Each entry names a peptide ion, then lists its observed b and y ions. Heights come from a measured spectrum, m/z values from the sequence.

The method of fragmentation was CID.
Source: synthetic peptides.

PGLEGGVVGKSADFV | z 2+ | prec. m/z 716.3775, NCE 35
1) mz:265.155 int:12 y2
2) mz:268.166 int:4 b3
3) mz:362.187 int:3 y7^2+
4) mz:380.182 int:3 y3
5) mz:397.208 int:16 b4
6) mz:447.756 int:1 b10^2+
7) mz:451.219 int:2 y4
8) mz:454.230 int:5 b5
9) mz:461.256 int:2 y9^2+
10) mz:491.272 int:1 b11^2+
11) mz:511.251 int:9 b6
12) mz:526.790 int:4 b12^2+
13) mz:538.251 int:8 y5
14) mz:582.798 int:13 y12^2+
15) mz:584.304 int:38 b13^2+
16) mz:610.320 int:37 b7
17) mz:639.340 int:14 y13^2+
18) mz:657.838 int:100 b14^2+
19) mz:666.346 int:31 y6
20) mz:667.851 int:15 y14^2+
21) mz:709.388 int:8 b8
22) mz:723.367 int:34 y7
23) mz:766.409 int:12 b9
24) mz:822.436 int:64 y8
25) mz:894.504 int:19 b10
26) mz:921.504 int:10 y9
27) mz:978.525 int:15 y10
28) mz:981.536 int:7 b11
29) mz:1035.547 int:41 y11
30) mz:1052.573 int:23 b12
31) mz:1164.589 int:17 y12
32) mz:1167.600 int:44 b13
33) mz:1277.674 int:3 y13
34) mz:1314.669 int:3 b14

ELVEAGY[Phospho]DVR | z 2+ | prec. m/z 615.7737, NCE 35
1) mz:175.119 int:1 y1
2) mz:243.134 int:15 b2
3) mz:274.187 int:18 y2
4) mz:342.202 int:10 b3
5) mz:345.136 int:6 y5^2+
6) mz:389.214 int:12 y3
7) mz:445.176 int:22 y7^2+
8) mz:471.245 int:13 b4
9) mz:494.710 int:35 y8^2+
10) mz:542.282 int:17 b5
11) mz:551.252 int:4 y9^2+
12) mz:599.304 int:8 b6
13) mz:632.244 int:23 y4
14) mz:689.265 int:100 y5
15) mz:760.303 int:85 y6
16) mz:842.333 int:3 b7
17) mz:889.345 int:41 y7
18) mz:957.360 int:17 b8
19) mz:988.414 int:25 y8
20) mz:1056.429 int:5 b9

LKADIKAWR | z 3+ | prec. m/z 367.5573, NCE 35
1) mz:242.186 int:5 b2
2) mz:280.669 int:4 y4^2+
3) mz:337.211 int:100 y5^2+
4) mz:428.250 int:39 b4
5) mz:430.243 int:22 y7^2+
6) mz:432.235 int:17 y3
7) mz:494.290 int:13 y8^2+
8) mz:541.334 int:1 b5
9) mz:560.330 int:2 y4

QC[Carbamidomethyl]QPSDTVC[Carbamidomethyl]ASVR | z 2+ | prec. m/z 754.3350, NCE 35
1) mz:274.187 int:3 y2
2) mz:289.096 int:9 b2
3) mz:361.219 int:13 y3
4) mz:417.155 int:12 b3
5) mz:432.257 int:10 y4
6) mz:497.735 int:1 y9^2+
7) mz:546.261 int:33 y10^2+
8) mz:592.287 int:41 y5
9) mz:601.240 int:8 b5
10) mz:610.290 int:7 y11^2+
11) mz:690.306 int:7 y12^2+
12) mz:691.356 int:13 y6
13) mz:716.267 int:4 b6
14) mz:792.403 int:20 y7
15) mz:817.315 int:2 b7
16) mz:907.430 int:10 y8
17) mz:916.383 int:4 b8
18) mz:994.462 int:6 y9
19) mz:1076.414 int:2 b9
20) mz:1091.515 int:100 y10
21) mz:1147.451 int:3 b10
22) mz:1219.574 int:12 y11
23) mz:1234.483 int:1 b11
24) mz:1333.551 int:1 b12